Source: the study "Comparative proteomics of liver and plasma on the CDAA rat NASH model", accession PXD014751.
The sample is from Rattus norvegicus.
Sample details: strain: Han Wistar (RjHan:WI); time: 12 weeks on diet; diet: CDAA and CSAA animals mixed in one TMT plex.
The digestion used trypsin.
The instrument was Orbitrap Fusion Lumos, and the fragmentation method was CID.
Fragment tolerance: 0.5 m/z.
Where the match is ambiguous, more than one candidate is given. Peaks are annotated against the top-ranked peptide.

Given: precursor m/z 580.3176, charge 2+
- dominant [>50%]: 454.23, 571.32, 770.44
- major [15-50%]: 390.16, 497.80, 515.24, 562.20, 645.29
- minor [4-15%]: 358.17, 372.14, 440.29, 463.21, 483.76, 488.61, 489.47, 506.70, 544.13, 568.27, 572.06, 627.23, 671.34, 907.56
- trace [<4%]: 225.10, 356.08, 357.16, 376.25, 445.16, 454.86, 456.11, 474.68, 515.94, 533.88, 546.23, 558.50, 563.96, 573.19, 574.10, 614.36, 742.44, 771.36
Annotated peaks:
390.16  y3
546.23  y5
645.29  y6
515.24  b3
614.36  b4
671.34  b5
770.44  b6
907.56  b7
454.23  b7++
497.80  b8++
627.23  y6-H2O
372.14  y3-H2O or a2
571.32  parent-H2O++
771.36  b6 isotope
Sequence: [+229.1629]-GLDVGVHSF (high, 99%)
Modified residues: a TMT 6/10/11-plex tag on the N-terminus | Intensity explained: 76% | Residues the ladder does not order: G1-D3